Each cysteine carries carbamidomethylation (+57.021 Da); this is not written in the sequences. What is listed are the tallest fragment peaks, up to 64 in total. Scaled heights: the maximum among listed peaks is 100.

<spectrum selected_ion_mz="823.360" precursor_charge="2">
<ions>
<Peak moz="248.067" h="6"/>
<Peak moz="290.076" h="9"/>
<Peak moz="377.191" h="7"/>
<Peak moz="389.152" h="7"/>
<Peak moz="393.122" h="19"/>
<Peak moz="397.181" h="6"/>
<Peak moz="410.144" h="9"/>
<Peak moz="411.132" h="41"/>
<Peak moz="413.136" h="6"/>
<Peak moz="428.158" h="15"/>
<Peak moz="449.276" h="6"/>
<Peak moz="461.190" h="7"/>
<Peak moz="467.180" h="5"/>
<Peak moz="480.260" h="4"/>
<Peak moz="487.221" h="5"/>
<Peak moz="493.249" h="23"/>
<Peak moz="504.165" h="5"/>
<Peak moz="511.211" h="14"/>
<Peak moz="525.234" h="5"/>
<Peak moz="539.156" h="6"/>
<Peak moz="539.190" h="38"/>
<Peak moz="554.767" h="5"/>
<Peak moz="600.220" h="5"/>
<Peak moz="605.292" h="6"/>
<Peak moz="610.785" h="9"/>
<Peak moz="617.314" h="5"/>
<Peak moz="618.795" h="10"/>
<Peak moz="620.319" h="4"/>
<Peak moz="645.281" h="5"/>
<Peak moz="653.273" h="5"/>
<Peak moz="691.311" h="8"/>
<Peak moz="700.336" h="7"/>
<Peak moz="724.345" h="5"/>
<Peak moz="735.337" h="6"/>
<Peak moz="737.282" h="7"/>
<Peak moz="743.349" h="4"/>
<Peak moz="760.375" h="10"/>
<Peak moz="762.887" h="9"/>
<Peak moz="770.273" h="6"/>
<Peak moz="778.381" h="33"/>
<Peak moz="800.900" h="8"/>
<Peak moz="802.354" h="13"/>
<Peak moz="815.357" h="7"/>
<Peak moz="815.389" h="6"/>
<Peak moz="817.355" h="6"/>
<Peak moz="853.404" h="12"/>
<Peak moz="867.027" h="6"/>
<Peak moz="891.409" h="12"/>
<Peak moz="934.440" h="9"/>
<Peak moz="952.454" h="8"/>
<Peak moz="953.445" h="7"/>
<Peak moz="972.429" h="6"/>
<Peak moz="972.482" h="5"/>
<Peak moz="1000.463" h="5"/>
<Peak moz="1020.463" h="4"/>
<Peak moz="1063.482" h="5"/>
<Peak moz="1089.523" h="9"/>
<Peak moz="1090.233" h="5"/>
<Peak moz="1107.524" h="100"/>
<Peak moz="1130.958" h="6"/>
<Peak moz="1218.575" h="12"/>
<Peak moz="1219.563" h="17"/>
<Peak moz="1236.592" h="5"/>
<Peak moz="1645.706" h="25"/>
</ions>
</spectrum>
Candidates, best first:
1. CSYQPTMEGVHTVH (firm)
Theoretical neutral mass: 1644.7025 Da
Cleavages seen: 7 of 13
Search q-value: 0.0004
Source protein: Filamin-A (Flna, Q8BTM8)
Organism: Mus musculus
Measured neutral mass: 1644.705 Da
Termini: one end was not made by the enzyme
Order not shown by the fragments: P5-T6, E8-V10, H11-H14
Interpreted peaks: 248.067 [b2] | 393.122 [b3-H2O] | 411.132 [b3] | 493.249 [y4] | 539.190 [b4] | 691.311 [y12-NH3++] | 737.282 [b6] | 743.349 [y13++] | 760.375 [y7-H2O] | 778.381 [y7] | 891.409 [y8-H2O] | 1089.523 [y10-H2O] | 1107.524 [y10] | 1645.706 [p]

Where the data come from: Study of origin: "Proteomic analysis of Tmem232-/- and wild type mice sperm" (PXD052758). This one is from Mus musculus. Experimental condition: material: sperm from caudal epididymis; time: 8 weeks old; multiplexed genotypes: Tmem232 knockout and wild type. Protease: trypsin. Instrument: timsTOF Pro. Charge deconvolution was applied to those fragments whose charge was readable.